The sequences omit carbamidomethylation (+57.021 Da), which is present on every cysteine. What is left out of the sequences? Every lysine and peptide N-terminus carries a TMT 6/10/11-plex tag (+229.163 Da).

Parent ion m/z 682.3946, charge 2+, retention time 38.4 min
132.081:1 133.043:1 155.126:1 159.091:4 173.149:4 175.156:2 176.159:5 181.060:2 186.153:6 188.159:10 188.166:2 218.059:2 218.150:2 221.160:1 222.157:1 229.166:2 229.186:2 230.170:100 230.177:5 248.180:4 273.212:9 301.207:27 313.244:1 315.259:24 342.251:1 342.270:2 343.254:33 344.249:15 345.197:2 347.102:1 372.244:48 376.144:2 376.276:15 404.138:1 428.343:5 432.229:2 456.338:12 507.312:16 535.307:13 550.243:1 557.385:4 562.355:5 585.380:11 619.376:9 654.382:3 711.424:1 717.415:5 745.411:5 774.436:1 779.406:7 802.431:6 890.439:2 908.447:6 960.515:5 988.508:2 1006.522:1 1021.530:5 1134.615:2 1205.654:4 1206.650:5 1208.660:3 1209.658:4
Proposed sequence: LIECGWK
Probability: 99%
Next best: nothing close
PTMs: only the fixed ones
Chemical formula: C57[13C]8H104N12[15N]2O15S
Backbone bonds with an ion: 6 of 6
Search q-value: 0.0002
Organism: Rattus norvegicus
Neutral mass: 1362.775 Da
Stretches of unproven order: none
Peak labels: 133.043 is immonium C(cam); 159.091 is immonium W; 230.170 is whole tag; 315.259 is a1; 343.254 is b1; 347.102 is internal-ECG; 376.276 is y1; 404.138 is internal-CGW; 428.343 is a2; 456.338 is b2; 557.385 is a3; 562.355 is y2; 585.380 is b3; 619.376 is y3; 717.415 is a4; 745.411 is b4; 774.436 is a5; 779.406 is y4; 802.431 is b5; 890.439 is y5-H2O; 908.447 is y5; 960.515 is a6; 988.508 is b6; 1021.530 is y6

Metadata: The sample was sourced from Rattus norvegicus. Recorded for this sample: material: whole brain. Digestion was done with trypsin. Mass spectrometer: Orbitrap Fusion. Fragmentation method: HCD.